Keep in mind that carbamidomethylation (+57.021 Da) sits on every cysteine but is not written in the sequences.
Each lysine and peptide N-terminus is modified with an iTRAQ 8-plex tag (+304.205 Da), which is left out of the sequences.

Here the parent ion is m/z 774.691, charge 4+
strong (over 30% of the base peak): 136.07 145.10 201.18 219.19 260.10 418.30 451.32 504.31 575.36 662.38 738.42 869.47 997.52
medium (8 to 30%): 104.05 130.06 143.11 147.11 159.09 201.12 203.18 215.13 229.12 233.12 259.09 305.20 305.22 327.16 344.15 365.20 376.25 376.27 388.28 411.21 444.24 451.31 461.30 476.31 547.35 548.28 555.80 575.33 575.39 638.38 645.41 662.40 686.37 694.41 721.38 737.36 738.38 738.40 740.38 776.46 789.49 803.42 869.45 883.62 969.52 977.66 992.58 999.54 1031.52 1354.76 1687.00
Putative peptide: AQAYMQLADLDLAEFDIKK (99%)
Modified residues: only the fixed ones
Chemical formula: C119[13C]21H227N32[15N]3O40S
From protein: peptidylprolyl isomerase (Ahy_A04g019835, A0A445DGU8)
Protein positions: 487-505
Species: Arachis hypogaea
Order not fixed by the main ion series: L7-L10, D11-I17
Ions assigned: y_1 +K (451.32) | y_2 +K (883.62) | y_9 (1687.00) | b_1 +A (376.25) | b_2 +Q (504.31) | b_3 +A (575.36) | b_4 +Y (738.40) | b_5 +M (869.45) | b_6 +Q (997.52) | b_4-NH3 (721.38) | a_2 (476.31) | a_3 (547.35) | a_6 (969.52) | Imm-M (104.05) | Imm-Y (136.07)

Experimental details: The specimen is from Arachis hypogaea. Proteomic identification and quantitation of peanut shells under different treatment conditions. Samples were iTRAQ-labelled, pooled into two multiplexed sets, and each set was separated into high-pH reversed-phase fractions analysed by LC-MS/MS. The sample: run type: fraction series; material: shell; extract: high-pH reversed-phase peptide fraction; itraq channels: mixed treatment conditions. Enzyme used for proteolysis: trypsin. What were the spectra measured on? TripleTOF 5600.